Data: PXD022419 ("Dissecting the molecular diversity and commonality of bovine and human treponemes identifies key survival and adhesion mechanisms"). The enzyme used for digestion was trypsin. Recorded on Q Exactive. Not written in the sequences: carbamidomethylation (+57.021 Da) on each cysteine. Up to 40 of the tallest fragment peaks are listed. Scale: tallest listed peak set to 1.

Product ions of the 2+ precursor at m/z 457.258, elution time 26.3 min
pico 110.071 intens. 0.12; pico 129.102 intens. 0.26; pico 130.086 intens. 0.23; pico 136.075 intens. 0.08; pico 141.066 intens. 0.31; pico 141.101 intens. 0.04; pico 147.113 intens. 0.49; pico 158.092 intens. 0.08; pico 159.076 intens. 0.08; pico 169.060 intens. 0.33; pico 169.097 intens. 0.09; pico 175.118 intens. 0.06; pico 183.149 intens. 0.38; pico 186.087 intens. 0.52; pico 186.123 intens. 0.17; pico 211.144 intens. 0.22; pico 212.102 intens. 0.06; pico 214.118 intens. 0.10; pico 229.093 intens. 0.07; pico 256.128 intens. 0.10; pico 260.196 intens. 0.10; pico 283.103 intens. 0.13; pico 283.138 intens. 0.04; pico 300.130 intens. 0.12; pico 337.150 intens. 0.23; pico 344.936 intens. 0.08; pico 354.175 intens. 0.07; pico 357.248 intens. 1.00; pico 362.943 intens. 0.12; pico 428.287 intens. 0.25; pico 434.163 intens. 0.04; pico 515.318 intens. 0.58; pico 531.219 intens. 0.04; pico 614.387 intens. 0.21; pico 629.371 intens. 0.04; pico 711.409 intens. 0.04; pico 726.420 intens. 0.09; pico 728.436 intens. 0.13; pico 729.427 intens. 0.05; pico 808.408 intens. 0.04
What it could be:
* ANNVSAPIK (99%)
Modified residues: none
Chemical formula: C39H68N12O13
Share of listed intensity explained: 84%
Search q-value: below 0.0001
Fragment matches:
- 147.113: y1
- 260.196: y2
- 357.248: y3
- 428.287: y4
- 515.318: y5
- 614.387: y6
- 728.436: y7
- 186.087: b2
- 300.130: b3
- 129.102: y1-H2O
- 130.086: y1-NH3
- 711.409: y7-NH3
- 169.060: b2-NH3
- 283.103: b3-NH3
- 158.092: a2
- 141.066: internal SA-H2O
- 141.101: internal AP-CO
- 159.076: internal SA
- 169.097: internal AP
- 183.149: internal PI-CO
- 186.123: internal NV-CO
- 211.144: internal PI
- 214.118: internal NV
- 229.093: internal NN
- 256.128: internal SAP